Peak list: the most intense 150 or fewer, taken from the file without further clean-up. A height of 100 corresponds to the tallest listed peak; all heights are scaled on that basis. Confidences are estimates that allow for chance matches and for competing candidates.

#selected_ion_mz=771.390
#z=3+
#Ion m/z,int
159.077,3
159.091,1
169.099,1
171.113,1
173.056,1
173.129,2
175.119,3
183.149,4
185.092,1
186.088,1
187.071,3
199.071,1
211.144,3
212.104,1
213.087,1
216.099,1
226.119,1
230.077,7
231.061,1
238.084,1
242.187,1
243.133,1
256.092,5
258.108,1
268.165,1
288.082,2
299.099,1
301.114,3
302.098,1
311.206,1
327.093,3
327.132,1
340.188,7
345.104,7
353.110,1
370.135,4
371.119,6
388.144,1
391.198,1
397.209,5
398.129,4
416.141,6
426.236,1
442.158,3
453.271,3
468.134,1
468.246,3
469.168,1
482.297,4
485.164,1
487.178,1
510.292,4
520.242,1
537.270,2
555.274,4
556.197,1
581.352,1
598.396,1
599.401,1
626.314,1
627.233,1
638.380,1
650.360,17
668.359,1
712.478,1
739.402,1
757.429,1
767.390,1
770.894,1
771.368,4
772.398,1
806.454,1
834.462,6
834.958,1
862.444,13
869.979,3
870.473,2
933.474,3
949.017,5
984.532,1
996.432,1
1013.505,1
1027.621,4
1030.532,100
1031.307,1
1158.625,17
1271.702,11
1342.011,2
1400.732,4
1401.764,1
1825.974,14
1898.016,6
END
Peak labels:
175.119  y1 +R
650.360  y5
862.444  y7 +PD
933.474  y8 +A
1030.532  y9 +P
1158.625  y10 +K
1271.702  y11 +L
757.429  y13++ +LE
834.462  y15++ +GP
869.979  y16++ +A
1825.974  y17 +S
949.017  y18++ +A
984.532  y19++ +A
230.077  b3 +GGD
345.104  b4 +D
416.141  b5 +A
487.178  b6 +A
1013.505  y9-NH3
327.093  b4-H2O
398.129  b5-H2O
469.168  b6-H2O
556.197  b7-H2O
627.233  b8-H2O
388.144  a5
159.077  internal AS
169.099  internal PA
173.056  internal GD
183.149  internal PL-CO
185.092  internal PD-CO
187.071  internal DA
211.144  internal PL
213.087  internal PD
216.099  internal QS
226.119  internal AGP
231.061  internal DD
242.187  internal LK
243.133  internal LE
258.108  internal DAA
268.165  internal GPL
288.082  internal GDD
302.098  internal DDA
340.188  internal PLE
397.209  internal GPLE
453.271  internal PLEL
834.958  y15++ isotope
870.473  y16++ isotope
First choice: GGDDAASAGPLELKPAPDFLQSR
Posterior probability: 99%
Share of listed intensity explained: 75%; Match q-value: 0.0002; From protein: threonine--tRNA ligase (BJF96_g10017, A0A2J8FLJ8); Location: 43-65; Taxon: Verticillium dahliae

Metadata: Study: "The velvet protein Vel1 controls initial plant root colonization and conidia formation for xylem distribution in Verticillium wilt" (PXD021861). The sample is from Verticillium dahliae JR2. The sample: strain: JR2; material: mycelium; medium: potato dextrose medium; time: 72 h growth; extract: GFP-Trap affinity pull-down. Proteins were cut into peptides with trypsin. Instrument for these spectra: Q Exactive HF. Fragment m/z values are singly charged equivalents where a charge could be assigned, and as recorded otherwise.